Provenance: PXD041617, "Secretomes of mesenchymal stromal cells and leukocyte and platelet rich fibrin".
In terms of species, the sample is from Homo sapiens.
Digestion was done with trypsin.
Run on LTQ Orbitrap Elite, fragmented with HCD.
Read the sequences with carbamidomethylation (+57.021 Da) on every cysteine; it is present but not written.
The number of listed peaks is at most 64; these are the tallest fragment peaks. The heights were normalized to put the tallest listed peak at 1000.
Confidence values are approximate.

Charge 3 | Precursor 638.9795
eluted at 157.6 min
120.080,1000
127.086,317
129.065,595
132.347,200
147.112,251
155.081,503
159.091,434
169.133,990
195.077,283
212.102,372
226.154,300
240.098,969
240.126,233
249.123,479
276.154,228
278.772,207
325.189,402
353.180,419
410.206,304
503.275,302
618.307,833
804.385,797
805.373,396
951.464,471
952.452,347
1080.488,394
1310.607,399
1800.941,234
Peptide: [-18.0106]-EQLGPVTQEFWDNLEK
Chance of being right: 70%
Competing matches: anything else (prob. 30%)
Peaks accounted for: immonium F 120.080 | b2 240.098 | y5 618.307 | y6 804.385 | int. GP 155.081 | y7 951.464 | immonium W 159.091 | b3 353.180 | a3 325.189 | y8 1080.488 | a2 212.102 | int. GP-CO 127.086 | b4 410.206 | y4 503.275 | y1 147.112 | y2 276.154